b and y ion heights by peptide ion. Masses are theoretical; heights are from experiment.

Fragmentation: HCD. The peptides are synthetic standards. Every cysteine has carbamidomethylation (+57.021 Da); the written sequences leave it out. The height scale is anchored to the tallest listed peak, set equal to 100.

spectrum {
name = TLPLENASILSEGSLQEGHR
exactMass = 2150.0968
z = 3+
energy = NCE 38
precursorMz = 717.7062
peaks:
  175.119,51 "y(1)"
  215.139,32 "b(2)"
  312.178,9 "y(2)"
  369.199,64 "y(3)"
  370.196,14 "y(6)^2"
  413.712,3 "y(7)^2"
  442.223,4 "y(8)^2"
  498.242,48 "y(4)"
  550.260,6 "y(10)^2"
  606.802,4 "y(11)^2"
  626.300,48 "y(5)"
  739.385,27 "y(6)"
  826.417,22 "y(7)"
  883.438,87 "y(8)"
  1012.481,36 "y(9)"
  1099.513,100 "y(10)"
  1212.597,59 "y(11)"
  1325.681,14 "y(12)"
  1325.695,14 "b(13)"
  1412.713,16 "y(13)"
  1412.727,16 "b(14)"
  1483.750,5 "y(14)"
  1597.793,5 "y(15)"
  1726.835,3 "y(16)"
}

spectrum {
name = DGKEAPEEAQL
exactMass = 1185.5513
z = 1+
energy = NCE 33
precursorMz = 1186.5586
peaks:
  260.160,7 "y(2)"
  301.151,7 "b(3)"
  331.198,3 "y(3)"
  430.193,18 "b(4)"
  460.240,5 "y(4)"
  501.230,48 "b(5)"
  598.283,5 "b(6)"
  686.336,100 "y(6)"
  727.326,13 "b(7)"
  757.373,21 "y(7)"
  856.368,21 "b(8)"
  927.405,20 "b(9)"
  1014.510,3 "y(9)"
  1055.464,13 "b(10)"
  1071.532,7 "y(10)"
}

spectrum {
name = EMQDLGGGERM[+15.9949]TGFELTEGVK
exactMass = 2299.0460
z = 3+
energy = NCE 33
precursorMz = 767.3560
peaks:
  147.113,32 "y(1)"
  246.181,9 "y(2)"
  261.090,10 "b(2)"
  303.203,39 "y(3)"
  389.149,3 "b(3)"
  432.245,16 "y(4)"
  504.176,4 "b(4)"
  533.293,20 "y(5)"
  646.377,16 "y(6)"
  692.350,9 "y(12)^2"
  775.420,9 "y(7)"
  785.383,10 "y(14)^2"
  813.893,22 "y(15)^2"
  842.404,100 "y(16)^2"
  898.946,34 "y(17)^2"
  922.488,9 "y(8)"
  956.459,42 "y(18)^2"
  979.509,19 "y(9)"
  1020.489,22 "y(19)^2"
  1080.557,4 "y(10)"
}

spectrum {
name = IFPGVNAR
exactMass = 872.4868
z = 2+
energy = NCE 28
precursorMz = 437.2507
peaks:
  175.119,1 "y(1)"
  246.156,1 "y(2)"
  261.160,9 "b(2)"
  307.174,100 "y(6)^2"
  360.199,3 "y(3)"
  380.709,5 "y(7)^2"
  459.267,4 "y(4)"
  516.289,17 "y(5)"
  613.342,78 "y(6)"
  760.410,2 "y(7)"
}

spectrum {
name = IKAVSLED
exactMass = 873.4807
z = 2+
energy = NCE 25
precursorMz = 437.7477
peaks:
  134.045,100 "y(1)"
  242.186,17 "b(2)"
  250.166,1 "b(5)^2"
  263.087,39 "y(2)"
  306.708,4 "b(6)^2"
  313.223,6 "b(3)"
  371.229,19 "b(7)^2"
  376.171,5 "y(3)"
  381.206,1 "y(7)^2"
  412.292,18 "b(4)"
  463.203,11 "y(4)"
  499.324,24 "b(5)"
  562.272,1 "y(5)"
  612.408,44 "b(6)"
  633.309,3 "y(6)"
  741.451,26 "b(7)"
  761.404,18 "y(7)"
}

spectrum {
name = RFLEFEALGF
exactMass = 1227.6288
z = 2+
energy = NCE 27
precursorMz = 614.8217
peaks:
  166.086,39 "y(1)"
  223.108,66 "y(2)"
  304.177,1 "b(2)"
  336.192,9 "y(3)"
  347.190,1 "b(5)^2"
  407.229,2 "y(4)"
  411.711,11 "b(6)^2"
  417.261,2 "b(3)"
  447.229,17 "b(7)^2"
  503.771,2 "b(8)^2"
  532.282,4 "b(9)^2"
  536.271,1 "y(5)"
  546.303,9 "b(4)"
  683.340,1 "y(6)"
  693.372,8 "b(5)"
  822.414,35 "b(6)"
  893.452,100 "b(7)"
  1006.536,76 "b(8)"
  1063.557,32 "b(9)"
}

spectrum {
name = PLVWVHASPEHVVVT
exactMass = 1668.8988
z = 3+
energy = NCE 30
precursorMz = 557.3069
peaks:
  110.071,41 "imm(H)"
  120.066,8 "y(1)"
  211.144,24 "b(2)"
  219.134,18 "y(2)"
  310.213,11 "b(3)"
  318.202,2 "y(3)"
  366.713,18 "b(6)^2"
  402.232,6 "b(7)^2"
  445.748,4 "b(8)^2"
  496.292,7 "b(4)"
  538.280,3 "y(10)^2"
  554.330,1 "y(5)"
  558.795,28 "b(10)^2"
  587.814,1 "y(11)^2"
  595.360,8 "b(5)"
  627.325,100 "b(11)^2"
  676.859,21 "b(12)^2"
  680.854,2 "y(12)^2"
  726.393,7 "b(13)^2"
  730.388,4 "y(13)^2"
  732.419,2 "b(6)"
  775.928,1 "b(14)^2"
  780.425,2 "y(7)"
  786.930,2 "y(14)^2"
  803.456,2 "b(7)"
  867.457,2 "y(8)"
  890.488,4 "b(8)"
  938.494,3 "y(9)"
  1075.553,2 "y(10)"
  1116.584,12 "b(10)"
  1174.621,1 "y(11)"
  1253.643,1 "b(11)"
}

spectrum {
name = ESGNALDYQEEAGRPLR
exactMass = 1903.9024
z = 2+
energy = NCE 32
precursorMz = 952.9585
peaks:
  175.119,11 "y(1)"
  385.256,14 "y(3)"
  388.146,1 "b(4)"
  459.183,5 "b(5)"
  528.283,2 "y(9)^2"
  541.357,1 "y(4)"
  572.267,2 "b(6)"
  598.378,2 "y(5)"
  609.815,100 "y(10)^2"
  667.328,5 "y(11)^2"
  669.415,6 "y(6)"
  687.294,3 "b(7)"
  723.870,3 "y(12)^2"
  759.389,5 "y(13)^2"
  798.458,4 "y(7)"
  816.410,2 "y(14)^2"
  844.921,7 "y(15)^2"
  850.358,1 "b(8)"
  888.437,23 "y(16)^2"
  927.501,2 "y(8)"
  1055.559,2 "y(9)"
  1107.459,1 "b(10)"
  1218.623,5 "y(10)"
  1333.650,4 "y(11)"
  1446.734,2 "y(12)"
  1520.661,5 "b(14)"
  1730.798,2 "b(16)"
}

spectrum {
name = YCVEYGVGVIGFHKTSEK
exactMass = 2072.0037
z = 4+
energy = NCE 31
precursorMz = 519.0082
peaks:
  147.113,12 "y(1)"
  276.155,2 "y(2)"
  324.101,10 "b(2)"
  349.526,3 "y(9)^3"
  363.187,4 "y(3)"
  365.198,5 "y(6)^2"
  401.556,1 "y(11)^3"
  423.170,7 "b(3)"
  434.579,1 "y(12)^3"
  438.732,4 "y(7)^2"
  464.235,7 "y(4)"
  467.243,29 "y(8)^2"
  507.940,1 "y(14)^3"
  523.785,61 "y(9)^2"
  552.212,17 "b(4)"
  573.319,11 "y(10)^2"
  592.330,7 "y(5)"
  601.830,100 "y(11)^2"
  651.364,8 "y(12)^2"
  679.875,10 "y(13)^2"
  715.276,2 "b(5)"
  729.389,10 "y(6)"
  761.407,3 "y(14)^2"
  772.297,19 "b(6)"
  805.395,1 "b(14)^2"
  876.457,3 "y(7)"
  928.387,3 "b(8)"
  933.479,14 "y(8)"
  1046.563,4 "y(9)"
}

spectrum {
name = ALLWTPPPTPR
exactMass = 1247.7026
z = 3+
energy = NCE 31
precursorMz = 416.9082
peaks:
  175.119,68 "y(1)"
  185.128,100 "b(2)"
  235.640,10 "y(4)^2"
  272.172,71 "y(2)"
  284.166,41 "y(5)^2"
  298.213,27 "b(3)"
  332.692,29 "y(6)^2"
  373.219,9 "y(3)"
  470.272,82 "y(4)"
  484.292,8 "b(4)"
  567.325,83 "y(5)"
  585.340,22 "b(5)"
  664.378,32 "y(6)"
  682.392,5 "b(6)"
  765.425,10 "y(7)"
}

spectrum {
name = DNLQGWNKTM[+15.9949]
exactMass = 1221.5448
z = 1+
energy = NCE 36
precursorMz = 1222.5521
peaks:
  166.053,6 "y(1)"
  230.077,100 "b(2)"
  267.101,40 "y(2)"
  343.161,65 "b(3)"
  395.196,77 "y(3)"
  471.220,24 "b(4)"
  509.239,75 "y(4)"
  528.241,65 "b(5)"
  695.318,19 "y(5)"
  714.321,26 "b(6)"
  752.340,44 "y(6)"
  828.363,17 "b(7)"
  880.398,5 "y(7)"
  956.458,7 "b(8)"
  993.482,6 "y(8)"
  1057.506,33 "b(9)"
  1107.525,12 "y(9)"
}